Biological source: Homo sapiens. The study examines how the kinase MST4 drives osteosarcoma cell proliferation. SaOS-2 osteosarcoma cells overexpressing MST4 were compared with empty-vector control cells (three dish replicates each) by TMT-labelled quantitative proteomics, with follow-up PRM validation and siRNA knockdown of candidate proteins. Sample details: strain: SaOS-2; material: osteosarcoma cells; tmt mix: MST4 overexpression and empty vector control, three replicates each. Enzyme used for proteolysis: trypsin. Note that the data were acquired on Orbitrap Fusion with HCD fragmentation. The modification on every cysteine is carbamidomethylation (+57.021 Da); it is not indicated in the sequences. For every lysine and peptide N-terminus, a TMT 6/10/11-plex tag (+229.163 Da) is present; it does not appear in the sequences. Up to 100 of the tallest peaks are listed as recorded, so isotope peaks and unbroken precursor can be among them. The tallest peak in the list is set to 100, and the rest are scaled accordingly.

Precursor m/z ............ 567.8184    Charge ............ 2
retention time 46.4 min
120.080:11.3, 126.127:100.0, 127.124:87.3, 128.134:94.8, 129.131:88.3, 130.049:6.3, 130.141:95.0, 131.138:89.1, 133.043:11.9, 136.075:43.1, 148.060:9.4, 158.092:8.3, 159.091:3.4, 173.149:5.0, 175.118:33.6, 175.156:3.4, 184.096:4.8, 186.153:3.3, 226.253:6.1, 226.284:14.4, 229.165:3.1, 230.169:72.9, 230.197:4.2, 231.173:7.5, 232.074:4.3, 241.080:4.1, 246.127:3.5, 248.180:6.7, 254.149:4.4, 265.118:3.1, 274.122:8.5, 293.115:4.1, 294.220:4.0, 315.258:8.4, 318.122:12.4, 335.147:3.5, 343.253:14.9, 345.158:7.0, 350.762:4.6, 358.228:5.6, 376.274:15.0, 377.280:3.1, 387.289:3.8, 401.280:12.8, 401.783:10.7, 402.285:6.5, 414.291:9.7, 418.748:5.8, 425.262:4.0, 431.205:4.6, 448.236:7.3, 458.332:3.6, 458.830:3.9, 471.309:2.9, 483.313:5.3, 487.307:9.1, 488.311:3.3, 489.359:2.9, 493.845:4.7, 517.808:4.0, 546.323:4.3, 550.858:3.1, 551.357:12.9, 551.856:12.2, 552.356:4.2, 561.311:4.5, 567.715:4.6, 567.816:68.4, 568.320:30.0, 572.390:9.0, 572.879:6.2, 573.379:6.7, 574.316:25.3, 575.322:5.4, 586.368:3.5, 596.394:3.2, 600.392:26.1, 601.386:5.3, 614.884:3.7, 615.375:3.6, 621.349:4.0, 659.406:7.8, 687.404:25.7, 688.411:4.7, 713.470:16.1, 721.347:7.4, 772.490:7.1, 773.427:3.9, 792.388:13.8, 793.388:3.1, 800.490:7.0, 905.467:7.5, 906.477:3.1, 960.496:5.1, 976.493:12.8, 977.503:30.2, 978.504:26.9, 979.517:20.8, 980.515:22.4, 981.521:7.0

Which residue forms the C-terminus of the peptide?
Arginine, i.e. R.

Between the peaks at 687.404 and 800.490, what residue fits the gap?
The peaks are 113.086 apart, matching leucine or isoleucine (L/I) with residue mass 113.084.

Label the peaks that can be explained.
175.118: y1+
335.147: y2+
448.236: y3+
561.311: y4+
721.347: y5+
792.388: y6+
343.253: b1+
414.291: b2+
574.316: b3+
687.404: b4+
800.490: b5+
158.092: y1-NH3+
318.122: y2-NH3+
431.205: y3-NH3+
315.258: a1+
546.323: a3+
659.406: a4+
772.490: a5+
567.816: precursor++
345.158: internal ACL
133.043: Imm-C(cam)
230.169: cleaved tag
126.127: reporter ion
127.124: reporter ion
128.134: reporter ion
129.131: reporter ion
130.141: reporter ion
131.138: reporter ion
231.173: cleaved tag isotope
568.320: precursor++ isotope
575.322: b3+ isotope
688.411: b4+ isotope
793.388: y6+ isotope

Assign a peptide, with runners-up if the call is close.
LACLLCR
Certainty: confident
Other candidates: none found

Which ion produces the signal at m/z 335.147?
The ion y2+ accounts for m/z 335.147: the last 2 residues (CR), charge 1+.

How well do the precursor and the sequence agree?
The expected m/z is 567.8199, making the error -2.6 ppm.

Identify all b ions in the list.
b1, b2, b3, b4 and b5.